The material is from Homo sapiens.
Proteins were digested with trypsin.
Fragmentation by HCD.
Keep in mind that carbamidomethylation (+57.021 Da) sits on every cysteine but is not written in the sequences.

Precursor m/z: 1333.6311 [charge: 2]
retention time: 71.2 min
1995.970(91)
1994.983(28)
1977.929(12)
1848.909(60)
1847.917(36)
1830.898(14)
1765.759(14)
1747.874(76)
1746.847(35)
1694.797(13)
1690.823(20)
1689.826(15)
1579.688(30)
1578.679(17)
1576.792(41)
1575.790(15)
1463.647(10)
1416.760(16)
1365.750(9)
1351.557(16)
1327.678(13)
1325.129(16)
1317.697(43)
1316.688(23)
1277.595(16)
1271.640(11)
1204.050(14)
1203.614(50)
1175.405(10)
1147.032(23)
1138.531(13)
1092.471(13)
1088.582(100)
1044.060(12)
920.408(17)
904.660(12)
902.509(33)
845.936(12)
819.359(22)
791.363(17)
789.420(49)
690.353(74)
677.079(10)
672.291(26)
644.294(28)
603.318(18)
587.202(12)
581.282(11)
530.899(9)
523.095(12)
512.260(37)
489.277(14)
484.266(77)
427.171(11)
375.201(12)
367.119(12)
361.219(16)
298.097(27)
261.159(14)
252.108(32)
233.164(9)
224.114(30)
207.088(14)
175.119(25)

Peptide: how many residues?
It contains 22 residues.

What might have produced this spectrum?
IFNHCFTGNCVIDWLVSNQSVR - firm, 99%

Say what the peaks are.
{"y1": 175.12, "internal-NH-CO": 224.11, "a2": 233.16, "internal-NH": 252.11, "b2": 261.16, "internal-HC": 298.10, "y3": 361.22, "b3": 375.20, "a4": 484.27, "y4": 489.28, "b4": 512.26, "y5": 603.32, "a5": 644.29, "b5": 672.29, "y6": 690.35, "y7": 789.42, "a6": 791.36, "b6": 819.36, "y8": 902.51, "b7": 920.41, "y9": 1088.58, "y10": 1203.61, "y11": 1316.69, "parent-NH3^2+": 1325.13, "b12": 1463.65, "y13": 1575.79, "b13": 1578.68, "b13 isotope": 1579.69, "y14": 1689.83, "y14 isotope": 1690.82, "y15": 1746.85, "y16": 1847.92, "y16 isotope": 1848.91, "y17-NH3": 1977.93, "y17": 1994.98}

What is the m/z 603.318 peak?
For m/z 603.318, the assignment is y5: the last 5 residues (NQSVR), charge 1+.

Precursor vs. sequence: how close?
The calculated m/z equals 1333.6338; accordingly, the error equals -2.0 ppm.